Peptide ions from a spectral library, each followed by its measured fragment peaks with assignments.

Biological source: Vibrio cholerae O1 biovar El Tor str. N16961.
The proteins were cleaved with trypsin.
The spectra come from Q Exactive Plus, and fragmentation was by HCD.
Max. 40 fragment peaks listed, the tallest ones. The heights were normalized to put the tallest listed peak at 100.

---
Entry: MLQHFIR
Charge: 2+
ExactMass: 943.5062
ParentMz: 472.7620
mz: [101.0707,104.0524,110.0707,120.0804,129.1017,130.0859,136.0750,144.0646,147.1121,159.0909,172.1146,175.1181,187.1431,189.0862,199.0706,199.1791,201.1222,215.1376,217.0808,217.1358,227.1745,243.1325,260.1956,288.2017,312.1530,341.6926,342.1838,356.2172,389.2391,435.2690,469.2993,502.3192,572.3259,615.4047,683.3605,700.3840,701.3782,728.4865,729.4742,813.4767]
intensity: [42,46,33,70,75,19,22,51,51,28,28,92,30,66,22,36,41,32,45,96,33,27,45,33,36,22,24,44,22,31,22,55,86,91,24,100,37,55,29,36]
assignment: ["imm(Q)","imm(M)","imm(H)","imm(F)",null,null,null,null,null,null,null,"y1",null,null,null,null,null,null,null,"a2",null,null,null,"y2",null,null,"y5-NH3 2+",null,null,"y3",null,null,"y4",null,"y5-NH3","y5",null,null,null,null]
How sure: almost certain

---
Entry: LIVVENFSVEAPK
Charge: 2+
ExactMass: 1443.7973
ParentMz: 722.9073
mz: [110.0711,120.0805,129.1018,136.0752,147.1122,159.0909,171.1485,175.1185,187.1069,199.1796,215.1017,226.0811,227.1744,244.0915,244.1643,283.1023,288.2015,315.2012,326.2425,327.1419,337.1484,354.1752,382.1700,444.2430,495.2525,559.3405,630.3467,643.2508,672.4283,773.4744,816.4539,886.5589,891.4546,944.5245,1020.4957,1056.5156,1086.4976,1100.6539,1119.5634,1218.6339]
intensity: [18,25,43,31,21,13,22,13,58,95,42,14,100,17,38,38,22,16,34,14,15,37,55,15,14,17,23,33,25,47,17,41,27,13,54,15,17,21,52,49]
assignment: [null,"imm(F)","y1-H2O",null,"y1",null,null,null,"internal-SV","a2",null,"internal-EN-H2O","b2","internal-EN","y2",null,null,"y3","b3",null,null,null,null,"y4",null,null,"y6",null,null,null,null,null,"y8",null,"y9",null,null,null,"y10","y11"]
How sure: almost certain

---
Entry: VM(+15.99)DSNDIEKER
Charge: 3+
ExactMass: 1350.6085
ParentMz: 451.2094
mz: [102.0549,110.0711,127.0494,129.1018,136.0752,155.1169,166.0857,172.0708,175.0705,175.1180,183.1121,199.0705,230.0813,247.1106,263.0684,304.1606,331.2086,415.2451,432.1354,432.2551,479.2460,495.7432,501.2747,543.2829,553.2578,561.2970,565.2730,566.2768,585.2921,594.7717,614.2371,626.7761,665.3469,674.3796,678.2360,729.3383,789.4073,886.4153,903.4490,990.4749]
intensity: [13,16,15,12,37,14,75,18,10,38,10,12,10,14,20,27,14,12,11,48,11,12,14,15,27,100,18,24,16,18,20,15,18,39,14,18,36,13,15,18]
assignment: ["imm(E)",null,null,null,null,null,null,null,null,"y1","b2-CH4SO",null,null,"b2","internal-M(+15.99)D","y2",null,null,"internal-DSND","y3",null,"y8 2+",null,"y4-H2O","y9 2+","y4",null,null,null,"y10-CH4SO 2+","b6-CH4SO","y10 2+",null,"y5","b6",null,"y6","y7-NH3","y7","y8"]
How sure: almost certain